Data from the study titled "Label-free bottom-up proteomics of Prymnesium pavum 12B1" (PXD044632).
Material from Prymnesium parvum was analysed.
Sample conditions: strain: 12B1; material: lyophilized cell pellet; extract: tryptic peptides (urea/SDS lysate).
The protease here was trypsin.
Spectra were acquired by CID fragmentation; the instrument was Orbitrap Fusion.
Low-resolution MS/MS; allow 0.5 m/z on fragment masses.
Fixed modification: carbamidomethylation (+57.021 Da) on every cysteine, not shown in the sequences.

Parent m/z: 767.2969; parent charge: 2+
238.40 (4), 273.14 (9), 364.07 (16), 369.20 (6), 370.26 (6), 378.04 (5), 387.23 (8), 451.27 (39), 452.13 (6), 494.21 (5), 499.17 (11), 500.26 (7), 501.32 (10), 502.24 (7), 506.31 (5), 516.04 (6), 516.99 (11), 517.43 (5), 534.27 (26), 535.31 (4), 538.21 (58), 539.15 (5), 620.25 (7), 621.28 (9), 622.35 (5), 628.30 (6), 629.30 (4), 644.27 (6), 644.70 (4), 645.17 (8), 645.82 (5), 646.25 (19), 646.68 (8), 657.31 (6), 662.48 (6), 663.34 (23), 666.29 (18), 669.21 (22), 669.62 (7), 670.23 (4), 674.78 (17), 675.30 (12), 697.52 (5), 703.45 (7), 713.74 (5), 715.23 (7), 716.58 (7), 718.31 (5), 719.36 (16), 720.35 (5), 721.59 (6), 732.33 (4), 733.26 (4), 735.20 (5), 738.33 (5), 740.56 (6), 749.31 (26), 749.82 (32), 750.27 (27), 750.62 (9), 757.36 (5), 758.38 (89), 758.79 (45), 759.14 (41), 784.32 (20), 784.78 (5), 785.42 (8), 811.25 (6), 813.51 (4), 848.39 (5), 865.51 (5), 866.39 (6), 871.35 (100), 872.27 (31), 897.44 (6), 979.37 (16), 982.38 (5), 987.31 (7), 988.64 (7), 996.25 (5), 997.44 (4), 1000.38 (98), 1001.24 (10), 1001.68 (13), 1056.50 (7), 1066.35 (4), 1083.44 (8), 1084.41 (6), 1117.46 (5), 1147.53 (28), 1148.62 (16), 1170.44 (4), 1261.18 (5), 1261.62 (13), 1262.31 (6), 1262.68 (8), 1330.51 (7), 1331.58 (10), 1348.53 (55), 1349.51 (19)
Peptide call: GQSNFESDMSSCGK
Certainty: high
Modified residues: only the fixed ones
Elemental formula: C59H92N18O26S2
Monoisotopic mass: 1532.5872 Da
Mass error: -5.2 ppm
Share of listed intensity explained: 61%
Backbone bonds with an ion: 10 of 13
Protein's organism: Prymnesium parvum
Measured neutral mass: 1532.579 Da
Order not fixed by the main ion series: G1-Q2, C12-K14
Labelled peaks: 273.14 is b3, 364.07 is y3, 369.20 is b4-H2O, 370.26 is b4-NH3, 387.23 is b4, 451.27 is y4, 452.13 is y4 isotope, 506.31 is a5, 534.27 is b5, 535.31 is b5 isotope, 538.21 is y5, 539.15 is y5 isotope, 645.17 is b6-H2O, 646.25 is b6-NH3, 663.34 is b6, 669.21 is y6, 674.78 is y12^2+, 732.33 is b7-H2O, 750.27 is b7, 758.38 is precursor-H2O^2+, 784.32 is y7, 848.39 is b8-NH3, 871.35 is y8, 872.27 is y8 isotope, 979.37 is b9-NH3, 982.38 is y9-H2O, 1000.38 is y9, 1001.24 is y9 isotope, 1066.35 is b10-NH3, 1083.44 is b10, 1084.41 is b10 isotope, 1147.53 is y10, 1148.62 is y10 isotope, 1170.44 is b11, 1261.62 is y11, 1331.58 is y12-NH3, 1348.53 is y12, 1349.51 is y12 isotope